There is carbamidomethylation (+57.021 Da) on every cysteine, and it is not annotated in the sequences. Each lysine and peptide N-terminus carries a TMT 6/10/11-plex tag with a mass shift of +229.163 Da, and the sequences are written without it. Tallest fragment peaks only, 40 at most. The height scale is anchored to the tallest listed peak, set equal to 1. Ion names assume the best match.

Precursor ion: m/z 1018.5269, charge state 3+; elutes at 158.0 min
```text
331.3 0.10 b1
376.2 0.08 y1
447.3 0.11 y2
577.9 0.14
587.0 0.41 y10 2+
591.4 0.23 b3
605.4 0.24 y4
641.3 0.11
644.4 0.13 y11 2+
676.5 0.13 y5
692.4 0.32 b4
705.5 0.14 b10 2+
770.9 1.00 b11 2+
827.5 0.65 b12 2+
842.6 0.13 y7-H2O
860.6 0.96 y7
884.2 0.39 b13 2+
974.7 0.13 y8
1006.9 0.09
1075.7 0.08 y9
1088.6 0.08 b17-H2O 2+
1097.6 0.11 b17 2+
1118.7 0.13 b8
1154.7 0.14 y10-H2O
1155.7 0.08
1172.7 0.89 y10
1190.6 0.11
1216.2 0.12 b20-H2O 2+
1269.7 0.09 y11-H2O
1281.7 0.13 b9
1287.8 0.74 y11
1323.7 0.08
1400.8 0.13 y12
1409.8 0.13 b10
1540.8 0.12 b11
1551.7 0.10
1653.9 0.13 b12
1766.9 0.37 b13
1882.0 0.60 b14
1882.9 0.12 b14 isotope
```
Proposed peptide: TPYTPNSQYQMLLDPTNPSAGTAK 99%
Elemental formula: C129[13C]8H215N31[15N]2O43S; Precursor error: +0.2 ppm; Explained intensity: 93%; Bonds covered: 17 of 23; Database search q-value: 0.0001; From protein: MYND-type zinc finger-containing chromatin reader ZMYND8 (ZMYND8, Q9ULU4); Location: 367-390; Residues the ladder does not order: P2-Y3, P5-Q8, P18-S19, G21-T22

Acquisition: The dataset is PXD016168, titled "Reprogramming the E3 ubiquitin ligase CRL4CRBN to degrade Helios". Sample source (organism): Homo sapiens. The sample: run type: fraction series; strain: Jurkat; material: cells; health: T-cell acute lymphoblastic leukemia cell line; time: 4 hours; tmt channels: vehicle (DMSO) x3, ALV1 1 µM, ALV2 1 µM; fraction: 21. The protease here was trypsin. Instrument used: Orbitrap Fusion Lumos. Fragmentation used: CID. Low-resolution MS/MS; allow 0.5 m/z on fragment masses.